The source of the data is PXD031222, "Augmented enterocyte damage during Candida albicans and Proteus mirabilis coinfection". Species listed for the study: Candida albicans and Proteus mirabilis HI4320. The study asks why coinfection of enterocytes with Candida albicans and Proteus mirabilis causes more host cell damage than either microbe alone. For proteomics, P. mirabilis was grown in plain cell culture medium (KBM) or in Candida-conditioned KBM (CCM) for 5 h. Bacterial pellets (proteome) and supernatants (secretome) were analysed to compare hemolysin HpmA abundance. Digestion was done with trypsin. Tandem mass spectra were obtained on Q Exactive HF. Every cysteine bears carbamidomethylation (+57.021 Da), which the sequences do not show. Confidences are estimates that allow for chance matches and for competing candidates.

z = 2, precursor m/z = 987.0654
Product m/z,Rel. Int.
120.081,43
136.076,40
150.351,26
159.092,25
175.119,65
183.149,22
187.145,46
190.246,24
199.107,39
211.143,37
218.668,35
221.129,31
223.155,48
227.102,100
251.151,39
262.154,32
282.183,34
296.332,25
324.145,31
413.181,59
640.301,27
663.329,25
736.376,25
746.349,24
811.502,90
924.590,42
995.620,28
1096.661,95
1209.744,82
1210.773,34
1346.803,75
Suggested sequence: TLPEWHLTAIPLALLER
P(correct): 90%
Calculated mass: 1972.1146 Da
Precursor mass error: +0.8 ppm
Bonds covered: 7 of 16
Taxon: Proteus mirabilis
Order taken from the database: T1-W5, P11-E16
Peak identities:
int. PE 227.102
y10 1096.661
y7 811.502
y11 1209.744
y12 1346.803
y1 175.119
int. PEW 413.181
int. HL-CO 223.155
a2 187.145
y8 924.590
int. PE-CO 199.107
int. HL 251.151
int. LP 211.143
int. WH 324.145
y9 995.620
Imm-W 159.092
b6-H2O 746.349
int. LP-CO 183.149